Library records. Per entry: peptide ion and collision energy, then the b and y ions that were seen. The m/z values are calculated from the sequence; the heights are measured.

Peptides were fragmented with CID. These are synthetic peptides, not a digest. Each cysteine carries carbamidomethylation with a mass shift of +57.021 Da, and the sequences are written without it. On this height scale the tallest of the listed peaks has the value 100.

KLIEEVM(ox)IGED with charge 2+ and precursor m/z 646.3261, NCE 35
579.807 | 100 [b10^2]
580.228 | 81 [y5]
972.543 | 56 [b8]
859.459 | 39 [b7]
712.424 | 35 [b6]
613.356 | 28 [b5]
433.193 | 25 [y4]
1029.565 | 18 [b9]
515.286 | 16 [b9^2]
937.382 | 14 [y8]
679.297 | 12 [y6]
320.109 | 11 [y3]
355.270 | 11 [b3]
484.313 | 11 [b4]
808.339 | 10 [y7]
486.775 | 6 [b8^2]
263.087 | 4 [y2]
242.186 | 4 [b2]
1158.608 | 4 [b10]
1050.466 | 3 [y9]
430.233 | 3 [b7^2]
1163.550 | 3 [y10]
307.181 | 1 [b5^2]

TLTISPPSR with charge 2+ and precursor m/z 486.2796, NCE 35
757.420 | 100 [y7]
543.289 | 84 [y5]
456.257 | 66 [y4]
215.139 | 55 [b2]
656.373 | 29 [y6]
516.303 | 26 [b5]
429.271 | 25 [b4]
379.214 | 20 [y7^2]
316.187 | 15 [b3]
272.148 | 1 [y5^2]
359.204 | 1 [y3]
435.756 | 1 [y8^2]
613.356 | 1 [b6]
710.408 | 1 [b7]
175.119 | 1 [y1]
797.440 | 1 [b8]
262.151 | 1 [y2]
328.690 | 1 [y6^2]
228.632 | 1 [y4^2]

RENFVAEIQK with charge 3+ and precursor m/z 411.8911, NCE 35
588.335 | 100 [y5]
323.669 | 85 [b5^2]
547.262 | 55 [b4]
294.671 | 14 [y5^2]
400.194 | 12 [b3]
344.205 | 9 [y6^2]
517.298 | 9 [y4]
359.188 | 8 [b6^2]
646.331 | 7 [b5]
274.135 | 6 [b4^2]
687.404 | 5 [y6]
388.255 | 4 [y3]
480.251 | 3 [b8^2]
544.280 | 3 [b9^2]
147.113 | 2 [y1]
286.151 | 1 [b2]
846.410 | 1 [b7]
275.171 | 1 [y2]
423.709 | 1 [b7^2]
717.368 | 1 [b6]
259.153 | 1 [y4^2]
417.740 | 1 [y7^2]
539.282 | 1 [y9^2]
143.579 | 1 [b2^2]
138.089 | 1 [y2^2]
959.495 | 1 [b8]

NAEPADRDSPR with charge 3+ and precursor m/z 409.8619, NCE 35
457.228 | 100 [y8^2]
521.749 | 25 [y9^2]
557.268 | 15 [y10^2]
315.130 | 14 [b3]
175.119 | 12 [y1]
186.087 | 12 [b2]
373.183 | 9 [y6^2]
377.678 | 8 [b7^2]
359.204 | 5 [y3]
483.220 | 4 [b5]
474.231 | 4 [y4]
272.172 | 4 [y2]
180.106 | 1 [y3^2]
598.247 | 1 [b6]
630.332 | 1 [y5]
754.348 | 1 [b7]

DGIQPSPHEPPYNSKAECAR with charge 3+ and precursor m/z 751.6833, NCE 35
920.426 | 100 [y16^2]
646.806 | 32 [y11^2]
828.383 | 12 [y14^2]
961.437 | 8 [b9]
1292.605 | 8 [y11]
606.266 | 6 [y5]
286.140 | 5 [b3]
871.899 | 4 [y15^2]
734.361 | 3 [y6]
414.198 | 3 [b4]
598.280 | 2 [y10^2]
598.283 | 2 [b6]
779.857 | 2 [y13^2]
535.229 | 2 [y4]
468.222 | 2 [y8^2]
711.328 | 1 [y12^2]
821.393 | 1 [y7]
859.910 | 1 [b16^2]
832.395 | 1 [b8]
406.187 | 1 [y3]
268.118 | 1 [y4^2]
935.436 | 1 [y8]
1421.648 | 1 [y12]
924.432 | 1 [b17^2]
303.637 | 1 [y5^2]
367.684 | 1 [y6^2]
695.336 | 1 [b7]
411.200 | 1 [y7^2]
1318.606 | 1 [b12]
1432.649 | 1 [b13]
1058.490 | 1 [b10]
1195.552 | 1 [y10]
511.251 | 1 [b5]
1098.500 | 1 [y9]
1004.447 | 1 [b18^2]
760.344 | 1 [b14^2]
246.156 | 1 [y2]
1040.997 | 1 [y18^2]
578.275 | 1 [b11^2]
529.749 | 1 [b10^2]
1155.543 | 1 [b11]
1519.681 | 1 [b14]
481.222 | 1 [b9^2]
1069.508 | 1 [y19^2]
1647.776 | 1 [b15]

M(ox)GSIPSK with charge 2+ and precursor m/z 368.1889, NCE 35
331.198 | 100 [y3]
588.335 | 28 [y6]
205.064 | 24 [b2]
444.282 | 17 [y4]
531.314 | 17 [y5]
405.180 | 11 [b4]
292.096 | 11 [b3]
589.265 | 10 [b6]
234.145 | 9 [y2]
147.113 | 8 [y1]
502.233 | 4 [b5]
266.160 | 1 [y5^2]
222.644 | 1 [y4^2]